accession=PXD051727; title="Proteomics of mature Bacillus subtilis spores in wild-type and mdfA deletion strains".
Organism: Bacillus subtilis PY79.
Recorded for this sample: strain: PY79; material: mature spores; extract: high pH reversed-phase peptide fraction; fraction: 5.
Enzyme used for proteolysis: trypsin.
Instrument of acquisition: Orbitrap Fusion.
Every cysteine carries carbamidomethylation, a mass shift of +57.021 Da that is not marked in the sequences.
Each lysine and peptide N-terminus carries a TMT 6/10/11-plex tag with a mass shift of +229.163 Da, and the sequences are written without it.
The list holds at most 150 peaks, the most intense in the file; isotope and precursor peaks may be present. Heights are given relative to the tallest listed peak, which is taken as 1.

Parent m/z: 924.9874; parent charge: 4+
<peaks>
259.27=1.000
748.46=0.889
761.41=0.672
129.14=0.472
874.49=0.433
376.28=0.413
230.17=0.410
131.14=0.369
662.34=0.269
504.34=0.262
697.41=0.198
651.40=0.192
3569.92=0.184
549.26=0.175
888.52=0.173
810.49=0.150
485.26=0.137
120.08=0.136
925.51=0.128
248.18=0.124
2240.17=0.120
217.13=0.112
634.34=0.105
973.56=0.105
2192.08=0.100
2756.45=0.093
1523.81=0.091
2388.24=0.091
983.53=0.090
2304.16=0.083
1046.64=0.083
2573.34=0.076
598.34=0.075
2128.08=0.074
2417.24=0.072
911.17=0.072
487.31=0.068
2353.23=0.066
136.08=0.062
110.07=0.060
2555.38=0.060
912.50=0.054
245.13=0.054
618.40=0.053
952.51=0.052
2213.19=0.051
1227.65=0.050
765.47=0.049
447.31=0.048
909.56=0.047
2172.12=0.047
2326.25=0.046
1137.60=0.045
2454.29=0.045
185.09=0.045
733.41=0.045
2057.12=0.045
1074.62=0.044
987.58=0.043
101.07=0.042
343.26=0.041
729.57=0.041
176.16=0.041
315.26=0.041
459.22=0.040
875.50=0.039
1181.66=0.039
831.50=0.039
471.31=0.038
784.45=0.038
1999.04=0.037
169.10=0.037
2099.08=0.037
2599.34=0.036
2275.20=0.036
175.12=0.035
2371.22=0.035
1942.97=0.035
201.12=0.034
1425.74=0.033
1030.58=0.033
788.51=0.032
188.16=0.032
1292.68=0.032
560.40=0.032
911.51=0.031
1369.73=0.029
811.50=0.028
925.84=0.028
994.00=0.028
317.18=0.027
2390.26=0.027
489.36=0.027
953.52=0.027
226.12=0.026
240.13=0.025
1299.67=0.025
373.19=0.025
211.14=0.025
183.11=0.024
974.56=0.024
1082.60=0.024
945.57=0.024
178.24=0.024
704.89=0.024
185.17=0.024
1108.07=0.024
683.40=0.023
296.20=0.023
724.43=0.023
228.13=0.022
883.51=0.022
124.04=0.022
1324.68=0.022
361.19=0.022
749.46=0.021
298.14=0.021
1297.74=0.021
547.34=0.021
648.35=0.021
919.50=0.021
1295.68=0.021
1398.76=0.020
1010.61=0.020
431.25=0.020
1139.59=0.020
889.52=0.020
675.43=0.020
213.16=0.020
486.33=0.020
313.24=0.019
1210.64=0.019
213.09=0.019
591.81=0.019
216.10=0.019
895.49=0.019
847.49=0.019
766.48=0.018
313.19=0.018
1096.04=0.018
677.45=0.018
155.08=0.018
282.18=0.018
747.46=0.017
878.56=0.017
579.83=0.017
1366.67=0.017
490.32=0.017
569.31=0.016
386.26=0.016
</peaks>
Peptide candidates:
#1 GM[+15.9949]DIVIVTTANTDEEARELLTQVGM[+15.9949]PFQK: 0.99
Modifications: oxidation on M2 and oxidation on M25
Chemical formula: C154[13C]8H268N38[15N]2O53S2
Error: +1.3 ppm
Explained intensity: 57%
Backbone bonds with an ion: 15 of 28
Protein: Large ribosomal subunit protein uL5 (rplE, P12877)
Residues: 151-179
Residues whose order the peaks leave open: G1-D3, T9-E18, T21-V23
Explained peaks:
101.07 immonium Q
120.08 immonium F
129.14 reporter ion
131.14 reporter ion
230.17 cleaved tag
373.19 int PFQ
376.28 y1
485.26 b3-CH4SO
486.33 y2-H2O
487.31 y2-NH3
504.34 y2
549.26 b3
598.34 b4-CH4SO
634.34 a4
651.40 y3
662.34 b4
697.41 b5-CH4SO
733.41 a5
748.46 y4
749.46 y4 M+1
761.41 b5
810.49 b6-CH4SO
811.50 b6-CH4SO M+1
831.50 y5-CH4SO
874.49 b6
875.50 b6 M+1
888.52 y6-CH4SO
889.52 y6-CH4SO M+1
895.49 y5
909.56 b7-CH4SO
945.57 a7
952.51 y6
953.52 y6 M+1
973.56 b7
974.56 b7 M+1
987.58 y7-CH4SO
1010.61 b8-CH4SO
1074.62 b8
1096.04 b18^2
2057.12 y16-CH4SO
2240.17 b19-CH4SO
2304.16 b19
2417.24 b20
2454.29 b21-CH4SO